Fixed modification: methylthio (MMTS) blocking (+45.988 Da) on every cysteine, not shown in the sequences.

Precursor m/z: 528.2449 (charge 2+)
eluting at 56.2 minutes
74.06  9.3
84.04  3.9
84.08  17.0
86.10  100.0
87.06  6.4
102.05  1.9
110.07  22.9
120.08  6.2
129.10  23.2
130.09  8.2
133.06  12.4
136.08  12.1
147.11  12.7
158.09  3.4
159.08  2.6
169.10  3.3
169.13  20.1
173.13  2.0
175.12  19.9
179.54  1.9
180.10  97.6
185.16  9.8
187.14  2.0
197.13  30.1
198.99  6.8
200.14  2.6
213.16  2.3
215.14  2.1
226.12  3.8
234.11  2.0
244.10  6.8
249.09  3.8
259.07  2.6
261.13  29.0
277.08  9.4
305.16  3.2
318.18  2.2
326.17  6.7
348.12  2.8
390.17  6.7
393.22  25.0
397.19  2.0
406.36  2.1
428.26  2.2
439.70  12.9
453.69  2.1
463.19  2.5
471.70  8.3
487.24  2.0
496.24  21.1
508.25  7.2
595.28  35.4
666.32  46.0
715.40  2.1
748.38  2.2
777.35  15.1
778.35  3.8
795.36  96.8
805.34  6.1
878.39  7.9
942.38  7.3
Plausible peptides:
1. LM(+15.99)EASDAFR: 99%
Mods: oxidation on M2; Formula: C44H70N12O16S; Monoisotopic mass: 1054.4753 Da; Matched intensity: 62%; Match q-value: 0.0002; From protein: DNA-directed RNA polymerase II subunit RPB2 (RPB2, P08518); Observed mass: 1054.475 Da; Order not shown by the fragments: A7-F8
Annotated peaks: 86.10 (L/I immonium), 795.36 (y(7)+), 666.32 (y(6)+), 595.28 (y(5)+), 197.13 (b(2)-CH4SO+), 261.13 (b(2)+), 393.22 (y(3)+), 496.24 (parent-CH4SO++), 175.12 (y(1)+), 777.35 (y(7)-H2O+), 439.70 (y(8)-CH4SO++), 277.08 (int(M(+15.99)E)), 471.70 (y(8)++), 878.39 (y(8)-CH4SO+), 942.38 (y(8)+), 508.25 (y(4)+), 390.17 (b(3)+), 326.17 (b(3)-CH4SO+), 120.08 (F immonium), 84.04 (E-H2O immonium), 249.09 (int(M(+15.99)E-CO)), 158.09 (y(1)-NH3+), 305.16 (y(2)-NH3+), 159.08 (int(AS)), 259.07 (int(M(+15.99)E-H2O)), 463.19 (y(8)-NH3++), 102.05 (E immonium)

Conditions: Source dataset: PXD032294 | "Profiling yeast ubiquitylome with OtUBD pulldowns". Source organism: Saccharomyces cerevisiae. Proteins were cut into peptides with trypsin. The peptides were measured on Q Exactive.